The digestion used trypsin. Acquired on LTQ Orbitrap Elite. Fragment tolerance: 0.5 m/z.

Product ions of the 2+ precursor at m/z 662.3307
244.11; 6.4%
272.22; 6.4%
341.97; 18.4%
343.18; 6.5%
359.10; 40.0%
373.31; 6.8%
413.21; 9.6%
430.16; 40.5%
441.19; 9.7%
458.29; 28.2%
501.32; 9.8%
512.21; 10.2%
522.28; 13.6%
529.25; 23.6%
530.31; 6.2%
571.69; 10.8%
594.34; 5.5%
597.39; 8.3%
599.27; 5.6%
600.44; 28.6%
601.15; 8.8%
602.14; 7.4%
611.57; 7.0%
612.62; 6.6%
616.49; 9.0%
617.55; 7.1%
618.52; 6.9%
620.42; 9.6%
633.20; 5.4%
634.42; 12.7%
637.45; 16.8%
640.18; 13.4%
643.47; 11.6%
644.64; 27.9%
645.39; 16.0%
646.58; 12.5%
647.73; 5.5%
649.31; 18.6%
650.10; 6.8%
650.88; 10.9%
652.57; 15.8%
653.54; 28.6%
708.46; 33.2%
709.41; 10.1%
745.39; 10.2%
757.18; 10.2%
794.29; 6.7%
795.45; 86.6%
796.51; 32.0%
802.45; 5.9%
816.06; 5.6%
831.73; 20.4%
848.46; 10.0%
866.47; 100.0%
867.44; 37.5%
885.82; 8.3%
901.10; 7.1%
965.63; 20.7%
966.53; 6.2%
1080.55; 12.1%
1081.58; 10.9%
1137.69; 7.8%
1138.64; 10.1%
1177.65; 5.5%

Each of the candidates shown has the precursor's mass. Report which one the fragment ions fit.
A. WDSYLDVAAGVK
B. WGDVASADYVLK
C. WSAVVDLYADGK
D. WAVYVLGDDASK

B, peptide WGDVASADYVLK. Tally of matched b and y ions: 4 for A, 15 for B, 3 for C and 2 for D.

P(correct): 99%
Interpreted peaks:
244.11 b2
359.10 b3 or y3
430.16 a4
458.29 b4
501.32 a5
522.28 y4
529.25 b5
530.31 b5+i
599.27 b6-NH3
616.49 b6
620.42 y5-NH3
637.45 y5
653.54 precursor-H2O^2
708.46 y6
709.41 y6+i
795.45 y7
796.51 y7+i
802.45 b8
848.46 y8-H2O
866.47 y8
867.44 y8+i
965.63 y9
966.53 y9+i
1080.55 y10
1137.69 y11
1177.65 b11